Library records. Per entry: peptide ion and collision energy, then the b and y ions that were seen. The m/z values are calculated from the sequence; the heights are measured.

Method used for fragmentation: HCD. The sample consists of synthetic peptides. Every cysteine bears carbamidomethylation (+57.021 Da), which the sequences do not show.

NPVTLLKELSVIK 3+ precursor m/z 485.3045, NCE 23
147.113 / 124 (y1)
212.103 / 121 (b2)
223.652 / 54 (y4^2)
260.197 / 103 (y2)
280.194 / 42 (y5^2)
311.171 / 117 (b3)
344.716 / 16 (y6^2)
359.265 / 76 (y3)
383.745 / 22 (b7^2)
408.763 / 171 (y7^2)
446.297 / 441 (y4)
448.266 / 59 (b8^2)
465.305 / 530 (y8^2)
521.847 / 197 (y9^2)
525.303 / 25 (b5)
559.381 / 168 (y5)
572.371 / 670 (y10^2)
621.905 / 954 (y11^2)
638.387 / 50 (b6)
670.432 / 999 (y12^2)
688.424 / 254 (y6)
816.519 / 26 (y7)
929.603 / 15 (y8)

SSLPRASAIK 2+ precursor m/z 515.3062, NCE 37
147.113 / 562 (y1)
175.071 / 115 (b2)
260.197 / 89 (y2)
288.155 / 9 (b3)
331.234 / 16 (y3)
350.193 / 14 (b7^2)
371.732 / 73 (y7^2)
385.711 / 5 (b8^2)
418.266 / 11 (y4)
428.274 / 53 (y8^2)
442.253 / 4 (b9^2)
471.790 / 38 (y9^2)
489.303 / 16 (y5)
541.309 / 45 (b5)
612.346 / 27 (b6)
645.404 / 19 (y6)
699.378 / 116 (b7)
770.416 / 999 (b8)
883.500 / 286 (b9)
942.573 / 24 (y9)

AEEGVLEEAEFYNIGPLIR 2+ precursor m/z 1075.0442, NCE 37
175.119 / 579 (y1)
201.087 / 981 (b2)
288.203 / 116 (y2)
330.130 / 342 (b3)
387.151 / 433 (b4)
486.219 / 209 (b5)
498.340 / 370 (y4)
555.361 / 999 (y5)
599.304 / 62 (b6)
668.445 / 239 (y6)
711.375 / 46 (y12^2)
728.346 / 65 (b7)
782.488 / 423 (y7)
945.552 / 415 (y8)
1092.620 / 711 (y9)
1221.663 / 392 (y10)
1292.700 / 690 (y11)
1421.742 / 482 (y12)
1550.785 / 462 (y13)
1663.869 / 426 (y14)

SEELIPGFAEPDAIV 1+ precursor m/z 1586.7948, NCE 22
459.209 / 36 (b4)
514.287 / 23 (y5)
572.293 / 48 (b5)
643.330 / 29 (y6)
873.435 / 48 (b8)
944.472 / 61 (b9)
1015.509 / 999 (y10)
1073.515 / 218 (b10)
1128.594 / 44 (y11)
1356.632 / 57 (b13)
1370.720 / 16 (y13)
1469.716 / 114 (b14)

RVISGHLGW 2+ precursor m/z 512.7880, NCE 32
205.097 / 125 (y1)
256.177 / 7 (b2)
262.119 / 183 (y2)
325.690 / 999 (b6^2)
369.261 / 23 (b3)
375.203 / 42 (y3)
382.232 / 185 (b7^2)
410.743 / 321 (b8^2)
456.293 / 19 (b4)
512.262 / 20 (y4)
513.314 / 496 (b5)
569.283 / 5 (y5)
650.373 / 662 (b6)
656.315 / 16 (y6)
763.457 / 63 (b7)
769.399 / 7 (y7)
820.479 / 36 (b8)
868.468 / 6 (y8)

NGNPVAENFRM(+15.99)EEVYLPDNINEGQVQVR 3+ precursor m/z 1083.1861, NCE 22
172.072 / 23 (b2)
175.119 / 50 (y1)
274.187 / 33 (y2)
286.115 / 75 (b3)
383.167 / 8 (b4)
402.246 / 70 (y3)
482.236 / 25 (b5)
501.314 / 51 (y4)
553.273 / 13 (b6)
684.847 / 666 (y12^2)
686.394 / 77 (y6)
688.307 / 25 (b12^2)
741.389 / 190 (y13^2)
752.828 / 144 (b13^2)
802.362 / 385 (b14^2)
815.437 / 37 (y7)
822.921 / 78 (y14^2)
872.455 / 27 (y15^2)
883.894 / 585 (b15^2)
929.480 / 205 (y8)
940.436 / 529 (b16^2)
1042.564 / 42 (y9)
1156.607 / 33 (y10)
1160.039 / 98 (b20^2)
1271.634 / 44 (y11)
1281.582 / 26 (b22^2)
1283.621 / 14 (y21^2)
1348.143 / 36 (y22^2)
1368.687 / 999 (y12)
1375.606 / 14 (b12)
1383.661 / 48 (y23^2)
1423.656 / 30 (b25^2)
1481.722 / 237 (y25^2)
1504.649 / 14 (b13)
1603.717 / 50 (b14)
1644.834 / 50 (y14)
1766.780 / 38 (b15)
1879.864 / 123 (b16)

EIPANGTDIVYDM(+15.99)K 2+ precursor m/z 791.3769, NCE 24
147.113 / 3 (y1)
243.134 / 27 (b2)
294.148 / 38 (y2)
340.187 / 4 (b3)
409.175 / 25 (y3)
411.224 / 4 (b4)
525.267 / 3 (b5)
572.238 / 50 (y4)
582.288 / 6 (b6)
586.269 / 3 (y10^2)
670.314 / 999 (y12^2)
671.307 / 29 (y5)
726.856 / 4 (y13^2)
784.391 / 14 (y6)
899.418 / 14 (y7)
1000.466 / 11 (y8)
1010.515 / 2 (b10)
1057.487 / 37 (y9)
1171.530 / 44 (y10)
1242.567 / 25 (y11)
1339.620 / 77 (y12)

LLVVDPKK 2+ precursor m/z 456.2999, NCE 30
147.113 / 70 (y1)
227.175 / 621 (b2)
275.208 / 52 (y2)
293.682 / 5 (y5^2)
326.244 / 80 (b3)
343.216 / 61 (y6^2)
372.261 / 999 (y3)
399.758 / 50 (y7^2)
425.312 / 3 (b4)
487.287 / 140 (y4)
540.339 / 11 (b5)
586.356 / 346 (y5)
685.424 / 973 (y6)
798.508 / 186 (y7)

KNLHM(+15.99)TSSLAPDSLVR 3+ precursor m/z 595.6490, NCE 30
175.119 / 117 (y1)
274.187 / 42 (y2)
320.665 / 29 (b5^2)
343.695 / 543 (y6^2)
371.189 / 26 (b6^2)
379.214 / 69 (y7^2)
414.705 / 54 (b7^2)
458.221 / 144 (b8^2)
474.303 / 201 (y4)
493.288 / 45 (b4)
514.763 / 164 (b9^2)
550.282 / 205 (b10^2)
589.330 / 182 (y5)
686.383 / 999 (y6)
715.359 / 18 (y13^2)
757.420 / 242 (y7)
870.504 / 65 (y8)
915.435 / 39 (b8)
957.536 / 40 (y9)
1028.519 / 45 (b9)
1044.568 / 23 (y10)
1099.556 / 56 (b10)

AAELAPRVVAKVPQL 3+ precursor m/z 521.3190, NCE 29
132.102 / 58 (y1)
143.081 / 621 (b2)
260.160 / 38 (y2)
272.124 / 272 (b3)
355.203 / 4 (b7^2)
357.213 / 985 (y3)
385.208 / 62 (b4)
404.737 / 6 (b8^2)
456.282 / 67 (y4)
505.329 / 16 (y9^2)
553.856 / 420 (y10^2)
584.377 / 15 (y5)
589.374 / 707 (y11^2)
603.372 / 11 (b12^2)
645.916 / 896 (y12^2)
651.898 / 6 (b13^2)
655.414 / 49 (y6)
710.438 / 999 (y13^2)
715.928 / 8 (b14^2)
745.956 / 237 (y14^2)
754.482 / 10 (y7)
808.468 / 7 (b8)
853.551 / 8 (y8)
1106.668 / 10 (b11)
1106.704 / 10 (y10)

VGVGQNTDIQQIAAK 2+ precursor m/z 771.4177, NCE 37
147.113 / 827 (y1)
157.097 / 849 (b2)
218.150 / 520 (y2)
256.166 / 111 (b3)
289.187 / 999 (y3)
313.187 / 193 (b4)
402.271 / 569 (y4)
441.246 / 185 (b5)
530.330 / 282 (y5)
555.289 / 217 (b6)
658.388 / 392 (y6)
771.363 / 481 (b8)
886.499 / 221 (y8)
987.547 / 334 (y9)
1101.590 / 360 (y10)
1286.670 / 179 (y12)

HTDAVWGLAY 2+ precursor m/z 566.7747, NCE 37
182.081 / 922 (y1)
239.114 / 149 (b2)
253.118 / 405 (y2)
262.627 / 14 (b5^2)
354.141 / 139 (b3)
355.666 / 50 (b6^2)
384.177 / 45 (b7^2)
425.178 / 350 (b4)
524.246 / 544 (b5)
609.303 / 5 (y5)
710.326 / 77 (b6)
767.347 / 999 (b7)
880.431 / 126 (b8)
951.468 / 27 (b9)

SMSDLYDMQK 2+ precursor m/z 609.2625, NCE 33
147.113 / 142 (y1)
219.080 / 540 (b2)
275.171 / 169 (y2)
306.112 / 90 (b3)
399.197 / 9 (y6^2)
406.212 / 289 (y3)
421.139 / 89 (b4)
521.239 / 308 (y4)
534.223 / 25 (b5)
684.302 / 480 (y5)
697.286 / 13 (b6)
797.386 / 289 (y6)
912.413 / 220 (y7)
999.445 / 999 (y8)
1130.486 / 10 (y9)